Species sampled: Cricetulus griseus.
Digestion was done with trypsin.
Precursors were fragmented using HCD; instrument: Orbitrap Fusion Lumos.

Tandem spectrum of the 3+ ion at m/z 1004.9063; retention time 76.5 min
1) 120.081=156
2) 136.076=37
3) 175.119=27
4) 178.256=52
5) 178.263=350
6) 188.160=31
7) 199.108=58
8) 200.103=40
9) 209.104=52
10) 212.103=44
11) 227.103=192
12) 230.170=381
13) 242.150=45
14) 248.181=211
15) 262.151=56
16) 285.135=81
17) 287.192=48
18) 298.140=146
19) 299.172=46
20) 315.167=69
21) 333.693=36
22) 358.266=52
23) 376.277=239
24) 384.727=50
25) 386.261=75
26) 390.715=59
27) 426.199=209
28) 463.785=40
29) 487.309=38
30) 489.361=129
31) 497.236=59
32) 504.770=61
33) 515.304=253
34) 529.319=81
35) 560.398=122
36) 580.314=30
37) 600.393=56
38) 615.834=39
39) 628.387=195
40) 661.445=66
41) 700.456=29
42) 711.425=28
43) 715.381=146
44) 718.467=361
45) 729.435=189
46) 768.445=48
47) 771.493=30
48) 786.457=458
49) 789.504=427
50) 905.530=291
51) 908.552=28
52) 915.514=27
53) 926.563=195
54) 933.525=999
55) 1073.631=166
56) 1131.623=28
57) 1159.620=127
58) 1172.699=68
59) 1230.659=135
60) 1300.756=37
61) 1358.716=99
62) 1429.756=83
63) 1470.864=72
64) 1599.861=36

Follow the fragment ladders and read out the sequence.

Taking the precursor at m/z 1004.9063 with its charge of 3+, we get a neutral mass of 3011.697 Da.

Reading the y ions from the C-terminus, with water plus a proton (19.018) as the start:
y1 376.277: +357.259 = K(+229.16)
y2 489.361: +113.084 = L/I
y3 560.398: +71.037 = A
y4 661.445: +101.047 = T
y5 718.467: +57.022 = G
y6 789.504: +71.037 = A
y7 926.563: +137.059 = H
y8 1073.631: +147.068 = F
y9 1172.699: +99.068 = V
y10 1300.756: +128.057 = Q
y12 1470.864: +170.108 = maybe A + V, or G + L/I; order not shown
Gap between the last y ion and the whole peptide (MH+): 1541.84 = residues left unassigned

Beginning at a proton (1.007), read the b ions from the N-terminus:
b1 287.192: +286.185 = G with the terminal +229.16
b2 386.261: +99.069 = V
b3 515.304: +129.043 = E
b4 628.387: +113.083 = L/I
b5 729.435: +101.048 = T
b6 786.457: +57.022 = G
b7 933.525: +147.068 = F
b9 1159.620: +226.095 = maybe E + P; order not shown
b10 1230.659: +71.039 = A
b11 1358.716: +128.057 = Q
b12 1429.756: +71.040 = A
b14 1599.861: +170.105 = maybe A + V, or G + L/I; order not shown

Joining the ladders at b 1429.756 and y 1470.864: 113.09 = L/I
Joining the ladders at b 1599.861 and y 1470.864: 57.01 = G
Joining the ladders at b 1599.861 and y 1300.756: 113.09 = L/I

Sequence with mass gaps: [+229.1629]-GVELTGF[gap 226.095]AQALGLQVFHAGTALK[+229.1629]. L = Leu or Ile.

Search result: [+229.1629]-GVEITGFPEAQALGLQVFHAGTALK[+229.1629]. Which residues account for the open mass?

PE weighs 226.095, for the gap of 226.095.
The peptide's calculated mass is 3011.685 Da.

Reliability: 0.99
Fragment ions: 933.525 b7+, 786.457 b6+, 789.504 y6+, 230.170 whole tag, 718.467 y5+, 905.530 a7+, 515.304 b3+, 376.277 y1+, 426.199 internal PEAQ, 926.563 y7+, 628.387 b4+, 227.103 internal PE, 729.435 b5+, 1073.631 y8+, 120.081 imm F, 298.140 internal PEA, 1230.659 b10+, 489.361 y2+, 1159.620 b9+, 560.398 y3+, 1358.716 b11+, 1429.756 b12+, 285.135 internal FH, 386.261 b2+, 1470.864 y12+, 1172.699 y9+, 661.445 y4+, 497.236 internal PEAQA, 199.108 internal PE-CO, 600.393 a4+, 358.266 a2+, 209.104 internal HA, 768.445 b6-H2O+, 287.192 b1+, 299.172 internal GLQ, 242.150 internal LQ, 200.103 internal AQ, 463.785 y7++, 487.309 a3+, 1300.756 y10+, 1599.861 b14+, 771.493 y6-H2O+, 700.456 y5-H2O+, 908.552 y7-H2O+, 711.425 b5-H2O+, 1131.623 a9+, 915.514 b7-H2O+